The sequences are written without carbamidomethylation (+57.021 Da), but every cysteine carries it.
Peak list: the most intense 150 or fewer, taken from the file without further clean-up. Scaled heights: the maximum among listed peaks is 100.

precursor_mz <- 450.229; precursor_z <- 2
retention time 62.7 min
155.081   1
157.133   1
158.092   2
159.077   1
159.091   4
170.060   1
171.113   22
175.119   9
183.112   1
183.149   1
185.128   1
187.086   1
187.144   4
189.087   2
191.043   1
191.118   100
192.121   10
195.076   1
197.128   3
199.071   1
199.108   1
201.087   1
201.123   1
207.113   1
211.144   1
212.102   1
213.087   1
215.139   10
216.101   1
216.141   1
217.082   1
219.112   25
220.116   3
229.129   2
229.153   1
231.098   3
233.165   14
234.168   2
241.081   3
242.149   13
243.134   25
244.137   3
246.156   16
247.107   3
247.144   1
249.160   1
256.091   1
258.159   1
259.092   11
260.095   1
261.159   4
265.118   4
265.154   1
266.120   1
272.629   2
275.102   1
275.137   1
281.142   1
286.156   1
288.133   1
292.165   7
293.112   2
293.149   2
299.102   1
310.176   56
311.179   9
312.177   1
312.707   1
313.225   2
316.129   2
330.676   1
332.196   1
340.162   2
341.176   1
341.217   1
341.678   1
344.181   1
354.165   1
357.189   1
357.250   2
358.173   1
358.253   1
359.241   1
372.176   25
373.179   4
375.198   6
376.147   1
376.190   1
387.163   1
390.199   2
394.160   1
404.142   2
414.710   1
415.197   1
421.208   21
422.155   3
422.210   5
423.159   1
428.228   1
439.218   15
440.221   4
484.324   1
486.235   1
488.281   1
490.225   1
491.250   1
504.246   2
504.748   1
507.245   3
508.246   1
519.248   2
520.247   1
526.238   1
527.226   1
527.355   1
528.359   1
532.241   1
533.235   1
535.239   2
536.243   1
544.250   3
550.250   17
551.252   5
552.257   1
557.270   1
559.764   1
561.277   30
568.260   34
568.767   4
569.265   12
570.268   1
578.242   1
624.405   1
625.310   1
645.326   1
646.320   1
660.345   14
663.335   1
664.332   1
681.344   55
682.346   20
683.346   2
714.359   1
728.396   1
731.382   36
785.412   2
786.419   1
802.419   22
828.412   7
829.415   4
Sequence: AFIEEYK (0.99)
Modified residues: none; Calculated mass: 898.4436 Da; Intensity explained: 67%; Cleavages seen: 5 of 6; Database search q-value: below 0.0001; Protein match: Branched-chain amino acid ABC transporter, periplasmic substrate-binding protein (SPO1846, Q5LSC2); Neutral mass: 898.443 Da; Order taken from the database: Y6-K7
Ions assigned:
* 191.118 = a(2)
* 192.121 = a(2) isotope
* 215.139 = internal-IE-CO
* 216.141 = internal-IE-CO isotope
* 219.112 = b(2)
* 220.116 = b(2) isotope
* 231.098 = internal-EE-CO
* 233.165 = internal-FI-CO
* 234.168 = internal-FI-CO isotope
* 241.081 = internal-EE-H2O
* 243.134 = internal-IE
* 244.137 = internal-IE isotope
* 259.092 = internal-EE
* 260.095 = internal-EE isotope
* 261.159 = internal-FI
* 265.118 = internal-EY-CO
* 266.120 = internal-EY-CO isotope
* 275.102 = internal-EY-H2O
* 292.165 = y(2)-H2O
* 293.112 = internal-EY
* 293.149 = y(2)-NH3
* 310.176 = y(2)
* 311.179 = y(2) isotope
* 332.196 = b(3)
* 341.176 = y(5)^2+
* 341.678 = y(5)^2+ isotope
* 354.165 = internal-IEE-H2O
* 372.176 = internal-IEE
* 373.179 = internal-IEE isotope
* 390.199 = internal-FIE
* 404.142 = internal-EEY-H2O
* 414.710 = y(6)^2+
* 421.208 = y(3)-H2O
* 422.155 = internal-EEY
* 422.210 = y(3)-H2O isotope
* 423.159 = internal-EEY isotope
* 439.218 = y(3)
* 440.221 = y(3) isotope
* 519.248 = internal-FIEE
* 520.247 = internal-FIEE isotope
* 535.239 = internal-IEEY
* 536.243 = internal-IEEY isotope
* 550.250 = y(4)-H2O
* 551.252 = y(4)-H2O isotope
* 552.257 = y(4)-H2O 2nd isotope
* 568.260 = y(4)
* 569.265 = y(4) isotope
* 570.268 = y(4) 2nd isotope
* 663.335 = y(5)-H2O
* 681.344 = y(5)
* 682.346 = y(5) isotope
* 683.346 = y(5) 2nd isotope
* 828.412 = y(6)
* 829.415 = y(6) isotope

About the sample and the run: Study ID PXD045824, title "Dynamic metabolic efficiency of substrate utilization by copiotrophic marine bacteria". Species listed for the study: Alteromonas macleodii and Ruegeria pomeroyi DSS-3. The sample: strain: DSS-3; material: cells; medium: acetate. The peptides result from digestion with trypsin. Acquisition was done on Orbitrap Fusion.